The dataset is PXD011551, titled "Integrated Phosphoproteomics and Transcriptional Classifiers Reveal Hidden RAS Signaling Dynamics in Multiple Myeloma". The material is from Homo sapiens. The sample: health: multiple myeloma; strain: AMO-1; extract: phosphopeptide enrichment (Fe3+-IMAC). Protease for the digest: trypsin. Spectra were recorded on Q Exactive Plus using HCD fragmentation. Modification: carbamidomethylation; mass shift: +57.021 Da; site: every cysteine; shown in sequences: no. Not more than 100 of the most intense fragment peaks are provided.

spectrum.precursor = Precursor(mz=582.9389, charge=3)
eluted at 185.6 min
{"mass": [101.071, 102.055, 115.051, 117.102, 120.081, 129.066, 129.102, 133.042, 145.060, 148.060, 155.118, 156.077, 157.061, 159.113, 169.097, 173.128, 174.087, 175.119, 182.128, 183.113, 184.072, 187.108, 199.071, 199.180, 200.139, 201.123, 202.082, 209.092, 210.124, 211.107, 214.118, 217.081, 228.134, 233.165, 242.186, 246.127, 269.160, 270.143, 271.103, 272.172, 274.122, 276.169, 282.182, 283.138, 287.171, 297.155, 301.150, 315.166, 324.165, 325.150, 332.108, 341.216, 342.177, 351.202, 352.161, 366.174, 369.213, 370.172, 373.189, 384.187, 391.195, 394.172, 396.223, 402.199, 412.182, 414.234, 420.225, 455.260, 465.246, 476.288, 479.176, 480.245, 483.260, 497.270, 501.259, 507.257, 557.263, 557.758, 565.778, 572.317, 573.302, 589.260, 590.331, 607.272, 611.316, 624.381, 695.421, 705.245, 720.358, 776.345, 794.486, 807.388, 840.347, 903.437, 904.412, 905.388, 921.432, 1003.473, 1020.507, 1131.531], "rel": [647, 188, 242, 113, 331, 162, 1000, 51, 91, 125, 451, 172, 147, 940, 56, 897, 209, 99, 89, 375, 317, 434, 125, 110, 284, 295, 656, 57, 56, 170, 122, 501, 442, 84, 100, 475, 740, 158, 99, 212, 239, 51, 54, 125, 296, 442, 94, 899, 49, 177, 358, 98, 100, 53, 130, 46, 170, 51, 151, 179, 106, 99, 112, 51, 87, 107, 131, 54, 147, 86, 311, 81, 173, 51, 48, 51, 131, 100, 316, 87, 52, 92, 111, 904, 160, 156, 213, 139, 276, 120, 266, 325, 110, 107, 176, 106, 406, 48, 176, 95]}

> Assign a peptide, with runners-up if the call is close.
1. GGSISVQVNSIKFDS(+79.97)E (99%)

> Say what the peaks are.
101.07: imm Q | 102.06: imm E | 115.05: b2 | 120.08: imm F | 148.06: y1 | 174.09: a3 | 184.07: b3-H2O | 202.08: b3 | 217.08: y2-H3PO4 | 283.14: int VNS-H2O | 287.17: a4 | 297.16: b4-H2O | 301.15: int VNS | 315.17: b4 | 332.11: y3-H3PO4 | 342.18: int QVN | 384.19: b5-H2O | 391.20: int KFD | 402.20: b5 | 414.23: int SVQV | 476.29: int SIKF | 479.18: y4-H3PO4 | 483.26: b6-H2O | 501.26: b6 | 607.27: y5-H3PO4 | 611.32: b7-H2O | 705.25: y5 | 720.36: y6-H3PO4 | 807.39: y7-H3PO4 | 921.43: y8-H3PO4 | 1020.51: y9-H3PO4